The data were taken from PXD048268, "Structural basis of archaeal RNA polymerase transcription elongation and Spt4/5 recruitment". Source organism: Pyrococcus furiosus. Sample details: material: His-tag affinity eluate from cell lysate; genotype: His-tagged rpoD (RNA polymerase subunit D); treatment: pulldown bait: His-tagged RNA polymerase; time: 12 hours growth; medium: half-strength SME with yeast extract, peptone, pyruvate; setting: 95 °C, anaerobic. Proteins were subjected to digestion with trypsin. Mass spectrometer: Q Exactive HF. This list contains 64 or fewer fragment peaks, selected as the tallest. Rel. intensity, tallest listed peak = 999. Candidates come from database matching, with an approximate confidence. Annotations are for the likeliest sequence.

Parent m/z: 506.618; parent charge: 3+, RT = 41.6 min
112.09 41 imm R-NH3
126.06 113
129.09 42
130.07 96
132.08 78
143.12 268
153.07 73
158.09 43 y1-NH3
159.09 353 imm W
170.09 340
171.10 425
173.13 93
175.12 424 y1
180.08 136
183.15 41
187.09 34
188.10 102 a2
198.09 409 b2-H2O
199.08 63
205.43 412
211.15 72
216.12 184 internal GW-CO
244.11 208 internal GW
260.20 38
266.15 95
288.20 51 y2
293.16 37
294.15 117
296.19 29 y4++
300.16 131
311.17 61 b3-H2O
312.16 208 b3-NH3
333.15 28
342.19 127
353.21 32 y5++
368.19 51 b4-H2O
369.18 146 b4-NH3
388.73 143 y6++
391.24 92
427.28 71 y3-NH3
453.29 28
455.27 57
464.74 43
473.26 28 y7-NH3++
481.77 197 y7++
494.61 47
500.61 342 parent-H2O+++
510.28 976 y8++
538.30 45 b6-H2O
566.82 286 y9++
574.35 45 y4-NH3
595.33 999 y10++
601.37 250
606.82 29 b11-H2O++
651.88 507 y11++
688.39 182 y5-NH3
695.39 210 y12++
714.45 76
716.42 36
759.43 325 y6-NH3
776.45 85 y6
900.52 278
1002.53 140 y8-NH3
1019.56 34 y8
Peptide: QSLGLGWANFRIR
Confidence in the match: confident, 99%
Source protein: DNA-directed RNA polymerase subunit beta (PF1564, Q8U0M3)